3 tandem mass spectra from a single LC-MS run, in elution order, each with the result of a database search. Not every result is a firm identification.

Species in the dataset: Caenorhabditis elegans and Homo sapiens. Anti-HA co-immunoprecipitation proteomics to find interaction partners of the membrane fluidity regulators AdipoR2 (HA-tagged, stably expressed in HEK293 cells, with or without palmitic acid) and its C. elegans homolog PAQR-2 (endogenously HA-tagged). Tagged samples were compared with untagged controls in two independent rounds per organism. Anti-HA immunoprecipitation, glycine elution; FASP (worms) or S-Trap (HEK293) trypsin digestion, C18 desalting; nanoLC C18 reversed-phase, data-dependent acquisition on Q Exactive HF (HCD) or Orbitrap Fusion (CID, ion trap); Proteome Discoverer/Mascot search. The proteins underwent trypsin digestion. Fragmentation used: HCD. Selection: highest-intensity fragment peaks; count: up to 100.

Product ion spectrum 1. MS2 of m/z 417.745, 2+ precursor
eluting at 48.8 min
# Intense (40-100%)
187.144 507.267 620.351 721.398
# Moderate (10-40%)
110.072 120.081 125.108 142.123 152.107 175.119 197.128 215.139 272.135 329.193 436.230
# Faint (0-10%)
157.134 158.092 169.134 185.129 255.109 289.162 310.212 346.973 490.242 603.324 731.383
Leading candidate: LTLAFNR
How sure: 99%
Formula: C38H63N11O10
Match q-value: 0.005
Observed mass: 833.475 Da
Peak identities: imm(F) 120.081, internal LA-28 157.134, y1-17 158.092, y1 175.119, internal LA 185.129, a2 187.144, b2-18 197.128, b2 215.139, y2-17 272.135, y2 289.162, b3-18 310.212, y3 436.230, y4-17 490.242, y4 507.267, y5-17 603.324, y5 620.351, y6 721.398

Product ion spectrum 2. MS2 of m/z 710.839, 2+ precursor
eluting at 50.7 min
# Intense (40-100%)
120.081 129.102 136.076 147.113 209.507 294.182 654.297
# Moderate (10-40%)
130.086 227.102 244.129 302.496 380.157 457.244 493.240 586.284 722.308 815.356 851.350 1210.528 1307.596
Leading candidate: IPEH[Oxidation]INDEYFK
How sure: 50%
Competing matches: IP[Oxidation]EHINDEYFK (prob. 20%)
Observed mass: 1419.663 Da
Peak identities, assuming the first: imm(F) 120.081, y1-18 129.102, y1-17 130.086, imm(Y) 136.076, y1 147.113, internal PE 227.102, y2 294.182, internal PEH[Oxidation] 380.157, y3 457.244, b4 493.240, y4 586.284, y10^2 654.297, internal PEH[Oxidation]IND 722.308, y6 815.356, y9 1210.528, y10 1307.596

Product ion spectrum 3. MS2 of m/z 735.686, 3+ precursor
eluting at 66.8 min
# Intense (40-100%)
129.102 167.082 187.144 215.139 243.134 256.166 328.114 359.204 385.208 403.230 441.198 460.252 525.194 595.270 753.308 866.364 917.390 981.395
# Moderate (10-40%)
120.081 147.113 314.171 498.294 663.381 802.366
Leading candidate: AALEIPDDLATIDGSM[Oxidation]DTPSR isolated at M+1
How sure: 90%
Formula: C91H150N24O37S
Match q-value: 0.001
Observed mass: 2204.036 Da (M+1 peak)
Peak identities: b3 256.166, internal ALE 314.171, internal PDD 328.114, y3 359.204, b4 385.208, internal IPDD 441.198, y4 460.252, b5 498.294, y8-64 802.366, y8 866.364, y9-64 917.390, y9 981.395